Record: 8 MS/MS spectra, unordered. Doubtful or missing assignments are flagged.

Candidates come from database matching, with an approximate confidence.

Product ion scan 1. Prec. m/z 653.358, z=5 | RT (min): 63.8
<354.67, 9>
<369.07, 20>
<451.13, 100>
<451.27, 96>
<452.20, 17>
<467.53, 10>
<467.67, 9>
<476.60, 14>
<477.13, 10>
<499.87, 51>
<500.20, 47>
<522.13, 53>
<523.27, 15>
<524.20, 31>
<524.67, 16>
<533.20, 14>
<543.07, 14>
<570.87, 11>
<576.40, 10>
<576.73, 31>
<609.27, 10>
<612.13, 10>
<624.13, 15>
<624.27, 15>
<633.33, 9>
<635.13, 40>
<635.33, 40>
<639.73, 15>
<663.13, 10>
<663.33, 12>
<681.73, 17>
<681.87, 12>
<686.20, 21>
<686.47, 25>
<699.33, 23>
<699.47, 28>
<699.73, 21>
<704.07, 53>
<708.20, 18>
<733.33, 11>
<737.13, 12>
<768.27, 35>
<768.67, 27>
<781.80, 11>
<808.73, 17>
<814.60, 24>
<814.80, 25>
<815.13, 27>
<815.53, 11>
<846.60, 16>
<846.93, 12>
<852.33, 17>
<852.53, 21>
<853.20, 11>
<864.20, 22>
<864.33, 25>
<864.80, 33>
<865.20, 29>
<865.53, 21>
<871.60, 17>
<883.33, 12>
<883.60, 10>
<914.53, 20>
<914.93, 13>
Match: (+304.21)-N(+0.98)GFIQSLK(+304.21)DDPSQSTN(+0.98)VLGEAK(+304.21) [0.70]; or (+304.21)-N(+0.98)GFIQSLK(+304.21)DDPSQ(+0.98)STNVLGEAK(+304.21) [0.25]
These differ only in where the modification sits.
Ion assignments (first sequence):
<354.67, 9> none
<369.07, 20> none
<451.13, 100> y1
<451.27, 96> none
<452.20, 17> none
<467.53, 10> none
<467.67, 9> none
<476.60, 14> none
<477.13, 10> b2
<499.87, 51> none
<500.20, 47> none
<522.13, 53> y2
<523.27, 15> y2 M+1
<524.20, 31> none
<524.67, 16> none
<533.20, 14> none
<543.07, 14> none
<570.87, 11> none
<576.40, 10> none
<576.73, 31> none
<609.27, 10> none
<612.13, 10> none
<624.13, 15> b3
<624.27, 15> none
<633.33, 9> none
<635.13, 40> none
<635.33, 40> none
<639.73, 15> none
<663.13, 10> none
<663.33, 12> none
<681.73, 17> none
<681.87, 12> none
<686.20, 21> none
<686.47, 25> none
<699.33, 23> none
<699.47, 28> none
<699.73, 21> none
<704.07, 53> none
<708.20, 18> y4
<733.33, 11> none
<737.13, 12> b4
<768.27, 35> y12++
<768.67, 27> none
<781.80, 11> none
<808.73, 17> none
<814.60, 24> none
<814.80, 25> none
<815.13, 27> none
<815.53, 11> none
<846.60, 16> none
<846.93, 12> none
<852.33, 17> none
<852.53, 21> none
<853.20, 11> none
<864.20, 22> none
<864.33, 25> none
<864.80, 33> b10++
<865.20, 29> b5
<865.53, 21> none
<871.60, 17> none
<883.33, 12> y14++
<883.60, 10> none
<914.53, 20> none
<914.93, 13> none

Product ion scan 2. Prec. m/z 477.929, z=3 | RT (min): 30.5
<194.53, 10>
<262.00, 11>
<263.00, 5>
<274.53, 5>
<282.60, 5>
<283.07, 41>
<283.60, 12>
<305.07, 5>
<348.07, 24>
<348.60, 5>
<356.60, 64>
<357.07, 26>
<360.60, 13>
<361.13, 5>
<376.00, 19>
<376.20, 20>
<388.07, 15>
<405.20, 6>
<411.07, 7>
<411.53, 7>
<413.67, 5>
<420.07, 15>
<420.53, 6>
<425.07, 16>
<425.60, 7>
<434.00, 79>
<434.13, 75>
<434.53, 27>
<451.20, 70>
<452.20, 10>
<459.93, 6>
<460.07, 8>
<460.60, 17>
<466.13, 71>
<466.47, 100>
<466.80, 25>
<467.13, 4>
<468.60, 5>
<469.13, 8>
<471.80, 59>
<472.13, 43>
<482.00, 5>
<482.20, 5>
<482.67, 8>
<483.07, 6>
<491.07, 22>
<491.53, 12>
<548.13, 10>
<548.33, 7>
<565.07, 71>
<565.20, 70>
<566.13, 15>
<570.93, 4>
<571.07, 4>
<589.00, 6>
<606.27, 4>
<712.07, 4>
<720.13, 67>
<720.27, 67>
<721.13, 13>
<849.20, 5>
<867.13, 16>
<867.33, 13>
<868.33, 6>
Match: (+304.21)-ADN(+0.98)NFNK(+304.21) [0.90]; or (+304.21)-ADNN(+0.98)FNK(+304.21) [0.05]
These differ only in where the modification sits.
Modifications: a TMTpro tag on the N-terminus, deamidation on N3 and a TMTpro tag on K7; Bond coverage: 5 of 6; Residues whose order the peaks leave open: D2-N3
Ion assignments (first sequence):
<194.53, 10> none
<262.00, 11> none
<263.00, 5> none
<274.53, 5> none
<282.60, 5> none
<283.07, 41> y2++
<283.60, 12> none
<305.07, 5> none
<348.07, 24> a1
<348.60, 5> none
<356.60, 64> y3++
<357.07, 26> none
<360.60, 13> b4++
<361.13, 5> none
<376.00, 19> none
<376.20, 20> b1
<388.07, 15> none
<405.20, 6> none
<411.07, 7> none
<411.53, 7> none
<413.67, 5> y4++
<420.07, 15> none
<420.53, 6> none
<425.07, 16> b5-H2O++
<425.60, 7> none
<434.00, 79> b5++
<434.13, 75> none
<434.53, 27> none
<451.20, 70> y1
<452.20, 10> y1 M+1
<459.93, 6> none
<460.07, 8> none
<460.60, 17> none
<466.13, 71> none
<466.47, 100> none
<466.80, 25> none
<467.13, 4> none
<468.60, 5> none
<469.13, 8> none
<471.80, 59> none
<472.13, 43> prec-H2O+++
<482.00, 5> none
<482.20, 5> none
<482.67, 8> none
<483.07, 6> none
<491.07, 22> none
<491.53, 12> b6++
<548.13, 10> y2-NH3
<548.33, 7> none
<565.07, 71> y2
<565.20, 70> none
<566.13, 15> none
<570.93, 4> none
<571.07, 4> none
<589.00, 6> b3-NH3
<606.27, 4> b3
<712.07, 4> none
<720.13, 67> b4
<720.27, 67> none
<721.13, 13> none
<849.20, 5> b5-H2O
<867.13, 16> b5
<867.33, 13> none
<868.33, 6> none

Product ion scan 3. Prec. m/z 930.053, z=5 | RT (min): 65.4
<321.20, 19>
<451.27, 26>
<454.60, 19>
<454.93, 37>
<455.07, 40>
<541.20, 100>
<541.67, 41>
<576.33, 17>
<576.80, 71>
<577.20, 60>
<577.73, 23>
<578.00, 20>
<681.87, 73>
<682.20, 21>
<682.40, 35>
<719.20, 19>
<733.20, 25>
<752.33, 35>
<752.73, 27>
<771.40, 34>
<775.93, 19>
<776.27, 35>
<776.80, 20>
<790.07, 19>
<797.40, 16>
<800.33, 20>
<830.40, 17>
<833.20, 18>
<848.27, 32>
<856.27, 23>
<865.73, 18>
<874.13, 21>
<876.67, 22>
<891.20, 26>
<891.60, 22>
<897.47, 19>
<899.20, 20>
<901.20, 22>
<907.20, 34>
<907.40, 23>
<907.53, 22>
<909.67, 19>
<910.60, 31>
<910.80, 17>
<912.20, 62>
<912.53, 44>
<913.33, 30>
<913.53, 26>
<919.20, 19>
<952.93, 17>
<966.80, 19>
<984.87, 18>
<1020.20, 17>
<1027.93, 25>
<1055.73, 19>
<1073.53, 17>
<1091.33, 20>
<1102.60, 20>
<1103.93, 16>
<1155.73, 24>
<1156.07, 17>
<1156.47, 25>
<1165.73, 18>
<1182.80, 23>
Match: (+304.21)-YMAENPTAGVVQEEEEDNLEYDS(+79.97)DGNPIAPTK(+304.21)K(+304.21) [0.60]
Ion assignments:
<321.20, 19> none
<451.27, 26> y1
<454.60, 19> none
<454.93, 37> none
<455.07, 40> none
<541.20, 100> none
<541.67, 41> y4++
<576.33, 17> none
<576.80, 71> y5++
<577.20, 60> none
<577.73, 23> none
<578.00, 20> none
<681.87, 73> y7++
<682.20, 21> none
<682.40, 35> none
<719.20, 19> none
<733.20, 25> none
<752.33, 35> none
<752.73, 27> none
<771.40, 34> none
<775.93, 19> none
<776.27, 35> none
<776.80, 20> none
<790.07, 19> none
<797.40, 16> none
<800.33, 20> none
<830.40, 17> none
<833.20, 18> none
<848.27, 32> none
<856.27, 23> none
<865.73, 18> none
<874.13, 21> none
<876.67, 22> none
<891.20, 26> none
<891.60, 22> none
<897.47, 19> none
<899.20, 20> none
<901.20, 22> none
<907.20, 34> none
<907.40, 23> none
<907.53, 22> none
<909.67, 19> none
<910.60, 31> prec-H3PO4^5
<910.80, 17> none
<912.20, 62> none
<912.53, 44> none
<913.33, 30> none
<913.53, 26> none
<919.20, 19> none
<952.93, 17> none
<966.80, 19> none
<984.87, 18> y20+++ or y3
<1020.20, 17> none
<1027.93, 25> y21+++
<1055.73, 19> none
<1073.53, 17> none
<1091.33, 20> none
<1102.60, 20> none
<1103.93, 16> none
<1155.73, 24> none
<1156.07, 17> b18++
<1156.47, 25> none
<1165.73, 18> none
<1182.80, 23> none

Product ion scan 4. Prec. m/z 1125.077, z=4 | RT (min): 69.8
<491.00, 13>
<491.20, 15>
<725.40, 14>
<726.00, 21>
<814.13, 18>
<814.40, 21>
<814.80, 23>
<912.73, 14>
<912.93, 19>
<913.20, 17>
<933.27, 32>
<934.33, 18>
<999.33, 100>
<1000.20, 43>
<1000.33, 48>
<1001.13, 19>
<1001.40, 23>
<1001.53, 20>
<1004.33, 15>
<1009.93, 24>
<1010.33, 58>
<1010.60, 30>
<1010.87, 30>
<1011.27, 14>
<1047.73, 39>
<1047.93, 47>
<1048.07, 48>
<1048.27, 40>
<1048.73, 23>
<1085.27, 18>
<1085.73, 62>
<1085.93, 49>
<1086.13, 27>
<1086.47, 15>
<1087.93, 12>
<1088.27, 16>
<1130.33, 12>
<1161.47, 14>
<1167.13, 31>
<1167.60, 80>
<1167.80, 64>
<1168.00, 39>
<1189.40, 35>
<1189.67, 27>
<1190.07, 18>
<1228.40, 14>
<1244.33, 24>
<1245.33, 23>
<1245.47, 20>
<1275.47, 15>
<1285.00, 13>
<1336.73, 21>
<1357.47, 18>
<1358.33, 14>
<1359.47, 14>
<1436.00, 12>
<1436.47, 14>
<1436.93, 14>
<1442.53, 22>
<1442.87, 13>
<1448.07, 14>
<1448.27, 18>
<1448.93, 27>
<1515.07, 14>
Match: (+304.21)-ADAQQN(+0.98)K(+304.21)FNK(+304.21)DQQSAFYEILNMPNLNEEQR [0.15]; or (+304.21)-ADAQQNK(+304.21)FN(+0.98)K(+304.21)DQQSAFYEILNMPNLNEEQR [0.10]; or (+304.21)-ADAQQNK(+304.21)FNK(+304.21)DQQSAFYEILN(+0.98)MPNLNEEQR [0.05]; or (+304.21)-ADAQQ(+0.98)NK(+304.21)FNK(+304.21)DQQSAFYEILNMPNLNEEQR [0.05]
These differ only in where the modification sits.
Ion assignments (first sequence):
<491.00, 13> none
<491.20, 15> b2
<725.40, 14> none
<726.00, 21> none
<814.13, 18> b9++
<814.40, 21> none
<814.80, 23> none
<912.73, 14> none
<912.93, 19> none
<913.20, 17> none
<933.27, 32> b6
<934.33, 18> b6 M+1
<999.33, 100> y8
<1000.20, 43> y8 M+1
<1000.33, 48> none
<1001.13, 19> none
<1001.40, 23> none
<1001.53, 20> none
<1004.33, 15> none
<1009.93, 24> b18+++
<1010.33, 58> none
<1010.60, 30> none
<1010.87, 30> none
<1011.27, 14> none
<1047.73, 39> b19+++
<1047.93, 47> none
<1048.07, 48> none
<1048.27, 40> none
<1048.73, 23> none
<1085.27, 18> b20+++
<1085.73, 62> none
<1085.93, 49> none
<1086.13, 27> none
<1086.47, 15> none
<1087.93, 12> none
<1088.27, 16> none
<1130.33, 12> y9
<1161.47, 14> none
<1167.13, 31> b22+++
<1167.60, 80> none
<1167.80, 64> none
<1168.00, 39> none
<1189.40, 35> none
<1189.67, 27> none
<1190.07, 18> none
<1228.40, 14> none
<1244.33, 24> y10
<1245.33, 23> y10 M+1
<1245.47, 20> none
<1275.47, 15> none
<1285.00, 13> none
<1336.73, 21> none
<1357.47, 18> y11
<1358.33, 14> y11 M+1
<1359.47, 14> none
<1436.00, 12> none
<1436.47, 14> y21++
<1436.93, 14> none
<1442.53, 22> none
<1442.87, 13> none
<1448.07, 14> none
<1448.27, 18> none
<1448.93, 27> none
<1515.07, 14> none

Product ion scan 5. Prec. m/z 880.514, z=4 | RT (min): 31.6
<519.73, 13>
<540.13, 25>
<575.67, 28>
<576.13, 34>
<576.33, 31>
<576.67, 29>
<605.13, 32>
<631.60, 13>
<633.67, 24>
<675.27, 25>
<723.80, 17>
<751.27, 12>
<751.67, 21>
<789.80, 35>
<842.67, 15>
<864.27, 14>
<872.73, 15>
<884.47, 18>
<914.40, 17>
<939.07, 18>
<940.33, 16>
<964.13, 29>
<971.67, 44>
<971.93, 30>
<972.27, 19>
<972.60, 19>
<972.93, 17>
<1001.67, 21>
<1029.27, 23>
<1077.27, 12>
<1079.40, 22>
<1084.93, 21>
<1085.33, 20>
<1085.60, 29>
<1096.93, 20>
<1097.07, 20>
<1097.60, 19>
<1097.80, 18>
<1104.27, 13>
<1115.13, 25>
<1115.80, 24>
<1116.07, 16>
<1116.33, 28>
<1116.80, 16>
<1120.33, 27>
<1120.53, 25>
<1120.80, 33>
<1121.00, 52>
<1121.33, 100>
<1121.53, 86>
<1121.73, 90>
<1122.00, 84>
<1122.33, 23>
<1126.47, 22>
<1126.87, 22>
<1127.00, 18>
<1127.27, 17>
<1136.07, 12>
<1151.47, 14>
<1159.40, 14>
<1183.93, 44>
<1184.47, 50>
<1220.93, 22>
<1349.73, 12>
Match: (+304.21)-K(+304.21)LNDAQAPK(+304.21)EEDN(+0.98)NK(+304.21)PGK(+304.21) at M+1 [0.80]; or (+304.21)-K(+304.21)LNDAQAPK(+304.21)EEDNN(+0.98)K(+304.21)PGK(+304.21) at M+1 [0.10]
Ion assignments (first sequence):
<519.73, 13> none
<540.13, 25> none
<575.67, 28> none
<576.13, 34> b5++
<576.33, 31> none
<576.67, 29> none
<605.13, 32> y3
<631.60, 13> none
<633.67, 24> none
<675.27, 25> none
<723.80, 17> none
<751.27, 12> none
<751.67, 21> none
<789.80, 35> b13+++
<842.67, 15> none
<864.27, 14> none
<872.73, 15> none
<884.47, 18> none
<914.40, 17> none
<939.07, 18> none
<940.33, 16> b9++
<964.13, 29> none
<971.67, 44> none
<971.93, 30> none
<972.27, 19> none
<972.60, 19> none
<972.93, 17> none
<1001.67, 21> none
<1029.27, 23> none
<1077.27, 12> none
<1079.40, 22> none
<1084.93, 21> none
<1085.33, 20> none
<1085.60, 29> y11++
<1096.93, 20> none
<1097.07, 20> none
<1097.60, 19> none
<1097.80, 18> none
<1104.27, 13> none
<1115.13, 25> none
<1115.80, 24> none
<1116.07, 16> none
<1116.33, 28> none
<1116.80, 16> none
<1120.33, 27> none
<1120.53, 25> none
<1120.80, 33> none
<1121.00, 52> y12++
<1121.33, 100> none
<1121.53, 86> none
<1121.73, 90> none
<1122.00, 84> none
<1122.33, 23> none
<1126.47, 22> none
<1126.87, 22> b12++
<1127.00, 18> none
<1127.27, 17> none
<1136.07, 12> none
<1151.47, 14> none
<1159.40, 14> none
<1183.93, 44> none
<1184.47, 50> b13++ or y13++
<1220.93, 22> none
<1349.73, 12> b7

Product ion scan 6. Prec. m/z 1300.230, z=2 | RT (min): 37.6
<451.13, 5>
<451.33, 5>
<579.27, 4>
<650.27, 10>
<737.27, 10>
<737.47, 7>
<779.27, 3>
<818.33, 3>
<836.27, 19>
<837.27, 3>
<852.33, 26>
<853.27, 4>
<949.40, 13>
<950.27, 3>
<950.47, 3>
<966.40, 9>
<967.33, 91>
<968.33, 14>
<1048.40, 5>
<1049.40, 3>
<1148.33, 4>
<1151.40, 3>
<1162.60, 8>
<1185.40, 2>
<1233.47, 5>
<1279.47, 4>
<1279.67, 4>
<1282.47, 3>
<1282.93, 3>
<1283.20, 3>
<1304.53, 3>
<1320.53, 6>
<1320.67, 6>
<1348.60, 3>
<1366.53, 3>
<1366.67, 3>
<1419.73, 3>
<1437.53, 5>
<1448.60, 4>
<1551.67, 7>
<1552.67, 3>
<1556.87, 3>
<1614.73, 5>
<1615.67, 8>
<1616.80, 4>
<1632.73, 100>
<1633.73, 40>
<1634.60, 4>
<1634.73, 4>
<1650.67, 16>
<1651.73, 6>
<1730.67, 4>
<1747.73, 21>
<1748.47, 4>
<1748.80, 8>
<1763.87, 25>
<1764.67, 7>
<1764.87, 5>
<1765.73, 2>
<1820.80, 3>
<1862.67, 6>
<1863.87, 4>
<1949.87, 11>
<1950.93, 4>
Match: (+304.21)-K(+304.21)DDPSQSANVLGEAQK(+304.21) [0.99]
Modifications: a TMTpro tag on the N-terminus, a TMTpro tag on K1 and a TMTpro tag on K16; Bond coverage: 14 of 15; Residues whose order the peaks leave open: P4-S5
Ion assignments:
<451.13, 5> none
<451.33, 5> y1
<579.27, 4> y2
<650.27, 10> y3
<737.27, 10> b1
<737.47, 7> none
<779.27, 3> y4
<818.33, 3> y5-H2O
<836.27, 19> y5
<837.27, 3> y5 M+1
<852.33, 26> b2
<853.27, 4> b2 M+1
<949.40, 13> y6 or b3-H2O
<950.27, 3> none
<950.47, 3> none
<966.40, 9> b13-H2O++
<967.33, 91> b3
<968.33, 14> b3 M+1
<1048.40, 5> y7
<1049.40, 3> y7 M+1
<1148.33, 4> none
<1151.40, 3> b5
<1162.60, 8> y8
<1185.40, 2> none
<1233.47, 5> y9
<1279.47, 4> none
<1279.67, 4> b6
<1282.47, 3> none
<1282.93, 3> none
<1283.20, 3> none
<1304.53, 3> none
<1320.53, 6> none
<1320.67, 6> y10
<1348.60, 3> b7-H2O
<1366.53, 3> none
<1366.67, 3> b7
<1419.73, 3> b8-H2O
<1437.53, 5> b8
<1448.60, 4> y11
<1551.67, 7> b9
<1552.67, 3> b9 M+1
<1556.87, 3> none
<1614.73, 5> y13-H2O
<1615.67, 8> y13-NH3
<1616.80, 4> y13-NH3 M+1
<1632.73, 100> y13
<1633.73, 40> y13 M+1
<1634.60, 4> none
<1634.73, 4> none
<1650.67, 16> b10
<1651.73, 6> b10 M+1
<1730.67, 4> y14-NH3
<1747.73, 21> y14
<1748.47, 4> none
<1748.80, 8> none
<1763.87, 25> b11
<1764.67, 7> b11 M+1
<1764.87, 5> none
<1765.73, 2> none
<1820.80, 3> b12
<1862.67, 6> y15
<1863.87, 4> y15 M+1
<1949.87, 11> b13
<1950.93, 4> b13 M+1

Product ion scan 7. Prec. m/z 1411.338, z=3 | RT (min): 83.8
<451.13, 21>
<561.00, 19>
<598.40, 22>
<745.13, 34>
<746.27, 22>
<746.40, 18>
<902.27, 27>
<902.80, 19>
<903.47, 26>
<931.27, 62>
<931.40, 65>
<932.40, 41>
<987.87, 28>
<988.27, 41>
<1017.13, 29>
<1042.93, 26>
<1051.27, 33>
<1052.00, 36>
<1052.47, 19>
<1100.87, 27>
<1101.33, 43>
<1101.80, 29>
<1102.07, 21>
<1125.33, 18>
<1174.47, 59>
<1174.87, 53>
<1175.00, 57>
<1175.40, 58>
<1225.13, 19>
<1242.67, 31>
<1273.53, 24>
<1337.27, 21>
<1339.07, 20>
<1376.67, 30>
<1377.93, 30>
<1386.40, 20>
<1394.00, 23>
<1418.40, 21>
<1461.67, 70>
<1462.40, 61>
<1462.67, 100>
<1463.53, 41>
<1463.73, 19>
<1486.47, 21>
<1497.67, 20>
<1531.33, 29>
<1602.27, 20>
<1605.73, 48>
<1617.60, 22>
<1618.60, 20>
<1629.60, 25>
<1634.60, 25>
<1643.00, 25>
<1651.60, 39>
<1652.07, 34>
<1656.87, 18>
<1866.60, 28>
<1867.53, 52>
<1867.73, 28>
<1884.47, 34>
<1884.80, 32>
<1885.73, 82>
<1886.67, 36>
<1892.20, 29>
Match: (+304.21)-TDADSESDNSDNN(+0.98)TIFVQGLGEGVSTDQVGEFFK(+304.21) [0.25]; or (+304.21)-TDADSESDNSDN(+0.98)NTIFVQGLGEGVSTDQVGEFFK(+304.21) [0.20]; or (+304.21)-TDADSESDN(+0.98)SDNNTIFVQGLGEGVSTDQVGEFFK(+304.21) [0.15]; or (+304.21)-TDADSESDNSDNNTIFVQ(+0.98)GLGEGVSTDQVGEFFK(+304.21) [0.15]
These differ only in where the modification sits.
Ion assignments (first sequence):
<451.13, 21> y1
<561.00, 19> none
<598.40, 22> y2
<745.13, 34> y3
<746.27, 22> none
<746.40, 18> none
<902.27, 27> y14++
<902.80, 19> none
<903.47, 26> none
<931.27, 62> none
<931.40, 65> y5
<932.40, 41> y5 M+1
<987.87, 28> none
<988.27, 41> none
<1017.13, 29> none
<1042.93, 26> none
<1051.27, 33> none
<1052.00, 36> y17++
<1052.47, 19> none
<1100.87, 27> none
<1101.33, 43> y18++
<1101.80, 29> none
<1102.07, 21> none
<1125.33, 18> b8
<1174.47, 59> y19++
<1174.87, 53> none
<1175.00, 57> none
<1175.40, 58> none
<1225.13, 19> none
<1242.67, 31> none
<1273.53, 24> y8
<1337.27, 21> none
<1339.07, 20> y22++
<1376.67, 30> none
<1377.93, 30> none
<1386.40, 20> b24++
<1394.00, 23> none
<1418.40, 21> none
<1461.67, 70> y10
<1462.40, 61> none
<1462.67, 100> none
<1463.53, 41> none
<1463.73, 19> none
<1486.47, 21> none
<1497.67, 20> y25++
<1531.33, 29> none
<1602.27, 20> none
<1605.73, 48> none
<1617.60, 22> y12
<1618.60, 20> y12 M+1
<1629.60, 25> none
<1634.60, 25> none
<1643.00, 25> none
<1651.60, 39> b29++
<1652.07, 34> none
<1656.87, 18> none
<1866.60, 28> b15-H2O
<1867.53, 52> none
<1867.73, 28> none
<1884.47, 34> b15
<1884.80, 32> none
<1885.73, 82> none
<1886.67, 36> none
<1892.20, 29> none

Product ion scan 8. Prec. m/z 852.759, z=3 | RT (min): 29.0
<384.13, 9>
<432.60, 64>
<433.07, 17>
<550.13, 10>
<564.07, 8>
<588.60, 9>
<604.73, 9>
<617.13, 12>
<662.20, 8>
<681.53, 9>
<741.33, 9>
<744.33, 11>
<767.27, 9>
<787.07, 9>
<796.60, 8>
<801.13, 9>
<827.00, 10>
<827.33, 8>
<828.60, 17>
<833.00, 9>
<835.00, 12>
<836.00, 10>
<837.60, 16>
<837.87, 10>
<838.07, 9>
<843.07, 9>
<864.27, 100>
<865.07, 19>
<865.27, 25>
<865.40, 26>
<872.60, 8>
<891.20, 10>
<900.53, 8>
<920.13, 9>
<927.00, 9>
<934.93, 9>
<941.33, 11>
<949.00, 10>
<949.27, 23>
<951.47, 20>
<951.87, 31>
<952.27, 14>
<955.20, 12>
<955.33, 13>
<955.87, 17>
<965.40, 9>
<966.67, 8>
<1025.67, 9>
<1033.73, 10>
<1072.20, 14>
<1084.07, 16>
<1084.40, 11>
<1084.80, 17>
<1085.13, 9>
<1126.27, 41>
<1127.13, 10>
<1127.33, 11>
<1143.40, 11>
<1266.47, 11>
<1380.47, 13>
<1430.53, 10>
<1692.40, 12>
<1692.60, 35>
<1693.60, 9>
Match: (+304.21)-GGGGPGGGGPGGGS(-18.01)AGGPSQPPGGGGPGIR [0.35]
Ion assignments:
<384.13, 9> y9++
<432.60, 64> y10++
<433.07, 17> none
<550.13, 10> none
<564.07, 8> none
<588.60, 9> y13++
<604.73, 9> none
<617.13, 12> y14++
<662.20, 8> b16++
<681.53, 9> y16++ or b17-H2O++
<741.33, 9> none
<744.33, 11> y18++ or b7
<767.27, 9> y9
<787.07, 9> none
<796.60, 8> none
<801.13, 9> b8 or y20++
<827.00, 10> none
<827.33, 8> none
<828.60, 17> none
<833.00, 9> none
<835.00, 12> none
<836.00, 10> none
<837.60, 16> none
<837.87, 10> b20-H2O++
<838.07, 9> none
<843.07, 9> none
<864.27, 100> y10
<865.07, 19> none
<865.27, 25> none
<865.40, 26> none
<872.60, 8> none
<891.20, 10> none
<900.53, 8> none
<920.13, 9> none
<927.00, 9> none
<934.93, 9> none
<941.33, 11> none
<949.00, 10> none
<949.27, 23> none
<951.47, 20> none
<951.87, 31> none
<952.27, 14> none
<955.20, 12> none
<955.33, 13> b10
<955.87, 17> none
<965.40, 9> none
<966.67, 8> none
<1025.67, 9> none
<1033.73, 10> none
<1072.20, 14> none
<1084.07, 16> none
<1084.40, 11> none
<1084.80, 17> none
<1085.13, 9> none
<1126.27, 41> b13
<1127.13, 10> b13 M+1
<1127.33, 11> none
<1143.40, 11> none
<1266.47, 11> b15
<1380.47, 13> b17
<1430.53, 10> y17
<1692.40, 12> none
<1692.60, 35> b20
<1693.60, 9> b20 M+1

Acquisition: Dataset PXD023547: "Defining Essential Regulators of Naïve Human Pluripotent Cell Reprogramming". This one is from Homo sapiens. Cleavage enzyme: trypsin. Note that the data were acquired on Orbitrap Fusion Lumos with CID fragmentation. Expect fragment mass errors of up to 0.5 m/z.